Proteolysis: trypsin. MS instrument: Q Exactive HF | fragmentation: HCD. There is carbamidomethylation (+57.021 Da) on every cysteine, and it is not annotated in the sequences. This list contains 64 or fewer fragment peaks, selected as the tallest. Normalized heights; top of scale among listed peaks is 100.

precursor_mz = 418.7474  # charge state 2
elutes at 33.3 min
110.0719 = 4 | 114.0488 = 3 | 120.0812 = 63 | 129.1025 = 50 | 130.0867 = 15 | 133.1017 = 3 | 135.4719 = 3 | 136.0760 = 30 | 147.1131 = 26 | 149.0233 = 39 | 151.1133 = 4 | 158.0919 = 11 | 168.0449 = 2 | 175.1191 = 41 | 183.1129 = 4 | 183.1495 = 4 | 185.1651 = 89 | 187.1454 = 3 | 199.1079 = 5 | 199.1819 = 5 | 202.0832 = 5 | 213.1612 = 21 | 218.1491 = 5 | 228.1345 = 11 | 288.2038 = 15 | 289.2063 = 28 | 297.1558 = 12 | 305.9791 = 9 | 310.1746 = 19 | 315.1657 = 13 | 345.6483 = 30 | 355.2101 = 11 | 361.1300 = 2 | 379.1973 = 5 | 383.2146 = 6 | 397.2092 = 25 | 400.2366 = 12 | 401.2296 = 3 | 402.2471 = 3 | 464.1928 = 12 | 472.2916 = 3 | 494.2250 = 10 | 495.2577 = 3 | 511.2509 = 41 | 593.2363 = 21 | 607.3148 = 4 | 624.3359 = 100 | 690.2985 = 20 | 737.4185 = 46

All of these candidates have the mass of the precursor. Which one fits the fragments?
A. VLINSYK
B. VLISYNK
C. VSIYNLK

Choose A, VLINSYK. Matched fragment ions of the b and y series: 7 for A, 5 for B and 2 for C.

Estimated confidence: 0.99
What each peak is:
147.1131 → y1
310.1746 → y2
397.2092 → y3
511.2509 → y4
624.3359 → y5
737.4185 → y6
213.1612 → b2
129.1025 → y1-18
130.0867 → y1-17
379.1973 → y3-18
494.2250 → y4-17
607.3148 → y5-17
185.1651 → a2
202.0832 → NS internal
228.1345 → IN internal
297.1558 → INS-18 internal
315.1657 → INS internal
136.0760 → immonium Y